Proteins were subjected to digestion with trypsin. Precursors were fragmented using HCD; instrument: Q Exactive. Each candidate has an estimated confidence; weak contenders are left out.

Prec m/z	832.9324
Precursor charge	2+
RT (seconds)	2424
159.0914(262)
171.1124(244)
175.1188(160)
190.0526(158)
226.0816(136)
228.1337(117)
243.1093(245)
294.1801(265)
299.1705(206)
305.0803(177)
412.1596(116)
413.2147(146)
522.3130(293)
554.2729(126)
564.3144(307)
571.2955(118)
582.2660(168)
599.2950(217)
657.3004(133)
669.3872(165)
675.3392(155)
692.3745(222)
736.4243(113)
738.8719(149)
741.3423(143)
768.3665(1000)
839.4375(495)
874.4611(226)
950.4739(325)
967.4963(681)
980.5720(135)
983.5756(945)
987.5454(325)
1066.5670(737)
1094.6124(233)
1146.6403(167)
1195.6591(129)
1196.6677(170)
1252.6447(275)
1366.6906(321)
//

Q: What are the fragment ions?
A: 294.1801 y2 +FK; 564.3144 y5 +GNV; 692.3745 y6 +Q; 839.4375 y7 +F; 967.4963 y8 +Q; 1066.5670 y9 +V; 1252.6447 y10 +W; 1366.6906 y11 +N; 171.1124 b2 +AV; 299.1705 b3 +Q; 413.2147 b4 +N; 599.2950 b5 +W; 675.3392 y6-NH3; 950.4739 y8-NH3; 582.2660 b5-NH3; 571.2955 a5; 228.1337 int. VQ; 243.1093 int. QN; 159.0914 W immonium

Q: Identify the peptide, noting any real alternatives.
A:
* AVQNWVQFQGNVFK	0.99